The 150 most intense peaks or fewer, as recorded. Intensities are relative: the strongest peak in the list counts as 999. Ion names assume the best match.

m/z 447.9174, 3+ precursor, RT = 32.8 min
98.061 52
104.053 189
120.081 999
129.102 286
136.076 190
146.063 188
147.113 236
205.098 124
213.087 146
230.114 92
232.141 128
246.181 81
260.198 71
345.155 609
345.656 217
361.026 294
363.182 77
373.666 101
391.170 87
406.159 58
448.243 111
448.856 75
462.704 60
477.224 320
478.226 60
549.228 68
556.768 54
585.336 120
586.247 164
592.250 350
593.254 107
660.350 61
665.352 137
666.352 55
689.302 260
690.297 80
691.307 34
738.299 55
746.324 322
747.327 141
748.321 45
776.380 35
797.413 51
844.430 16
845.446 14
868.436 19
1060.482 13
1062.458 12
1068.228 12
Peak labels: [(147.113, "y1 +K"), (246.181, "y2 +V"), (660.350, "y6"), (844.430, "y8 +SP"), (585.336, "b5"), (797.413, "b7 +PD"), (868.436, "b8 +A"), (129.102, "y1-H2O"), (665.352, "b6-NH3"), (666.352, "b6-NH3 iso1")]
Rank 1: LIRDSPDAVEVK 90%
Modifications: none; Chemical formula: C58H100N16O20; Explained intensity: 15%; Bonds covered: 7 of 11; Species: Mus musculus; Precursor neutral mass: 1340.730 Da
Looks chimeric with: FGPDNMGR (2+, m/z 447.20): b2 205.098, y2 232.141, y3 363.182, y4 477.224, y5 592.250, y6 689.302, y7 746.324

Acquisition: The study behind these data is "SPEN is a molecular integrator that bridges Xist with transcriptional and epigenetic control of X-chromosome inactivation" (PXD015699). The sample analysed here came from Mus musculus. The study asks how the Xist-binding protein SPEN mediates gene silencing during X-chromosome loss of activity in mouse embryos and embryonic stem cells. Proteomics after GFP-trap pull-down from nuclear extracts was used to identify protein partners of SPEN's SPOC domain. The sample: material: nuclear extract; extract: GFP-trap immunoprecipitate. The protease used was trypsin. MS/MS on Q Exactive HF-X, fragmentation by HCD.